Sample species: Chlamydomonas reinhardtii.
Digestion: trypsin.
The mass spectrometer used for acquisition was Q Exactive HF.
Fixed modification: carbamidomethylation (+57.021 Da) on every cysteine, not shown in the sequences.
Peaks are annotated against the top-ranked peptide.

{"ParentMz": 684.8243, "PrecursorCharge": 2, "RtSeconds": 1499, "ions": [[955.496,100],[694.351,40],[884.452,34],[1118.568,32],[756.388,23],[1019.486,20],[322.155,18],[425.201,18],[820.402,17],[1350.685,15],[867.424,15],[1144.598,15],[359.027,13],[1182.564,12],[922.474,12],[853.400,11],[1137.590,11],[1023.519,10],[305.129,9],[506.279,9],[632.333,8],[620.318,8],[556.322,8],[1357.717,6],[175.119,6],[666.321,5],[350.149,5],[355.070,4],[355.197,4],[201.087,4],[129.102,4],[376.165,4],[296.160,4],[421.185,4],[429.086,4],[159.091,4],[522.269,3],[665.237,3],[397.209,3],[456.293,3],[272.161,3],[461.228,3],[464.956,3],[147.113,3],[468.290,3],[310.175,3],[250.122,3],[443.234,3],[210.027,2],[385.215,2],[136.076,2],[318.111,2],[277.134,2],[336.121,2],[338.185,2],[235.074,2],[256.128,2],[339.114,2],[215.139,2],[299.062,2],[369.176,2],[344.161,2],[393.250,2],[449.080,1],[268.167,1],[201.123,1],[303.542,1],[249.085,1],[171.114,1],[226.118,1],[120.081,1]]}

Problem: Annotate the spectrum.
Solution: 955.496 (y9-CH4SO), 884.452 (y8-CH4SO), 1019.486 (y9), 322.155 (a2), 820.402 (y7), 1182.564 (y10), 620.318 (y5), 556.322 (y5-CH4SO), 175.119 (y1), 350.149 (b2), 421.185 (b3), 159.091 (imm(W)), 443.234 (y4-CH4SO), 136.076 (imm(Y))

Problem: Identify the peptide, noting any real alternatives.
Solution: WYAQAELM[Oxidation]NAR 0.99

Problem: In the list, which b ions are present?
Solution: b2 and b3.